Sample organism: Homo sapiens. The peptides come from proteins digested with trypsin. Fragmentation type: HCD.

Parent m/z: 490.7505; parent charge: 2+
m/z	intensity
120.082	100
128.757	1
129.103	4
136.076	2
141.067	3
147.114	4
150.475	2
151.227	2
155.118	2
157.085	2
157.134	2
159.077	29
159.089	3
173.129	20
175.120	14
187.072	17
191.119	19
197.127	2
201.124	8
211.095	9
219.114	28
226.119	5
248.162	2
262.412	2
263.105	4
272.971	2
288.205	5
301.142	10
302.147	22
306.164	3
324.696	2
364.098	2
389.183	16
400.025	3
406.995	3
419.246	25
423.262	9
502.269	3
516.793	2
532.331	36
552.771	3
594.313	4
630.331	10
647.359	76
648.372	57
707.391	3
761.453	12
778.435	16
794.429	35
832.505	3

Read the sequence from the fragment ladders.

The neutral mass of the precursor (m/z 490.7505, 2+) is 979.486 Da.

For the y series, read from the C-terminus and start from water plus a proton (19.018):
y1 175.120: +156.102 = R
y2 306.164: +131.044 = M
y3 419.246: +113.082 = L/I
y4 532.331: +113.085 = L/I
y5 647.359: +115.028 = perhaps D
y6 794.429: +147.070 = F
Between the last y ion and the whole peptide (MH+): 186.06 = a gap that may be W, or A + D, or E + G (this step gives no order)

Together the steps give (186.06 Da)F(115.028 Da)LLMR, with each open stretch written as its mass. Leu and Ile weigh the same, so both are written L.

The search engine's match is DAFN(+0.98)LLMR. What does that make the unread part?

186.06 Da is DA, whose residues add up to 186.064.
115.028 Da is N(+0.98), whose residues add up to 115.027.
The peptide's calculated mass is 979.480 Da.

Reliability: 0.99
Ion assignments: 120.082 is imm. F, 159.077 is a2, 175.120 is y1, 187.072 is b2, 191.119 is int AF-CO, 219.114 is int AF, 263.105 is int FN(+0.98), 306.164 is y2, 419.246 is y3, 532.331 is y4, 630.331 is y5-NH3, 647.359 is y5, 794.429 is y6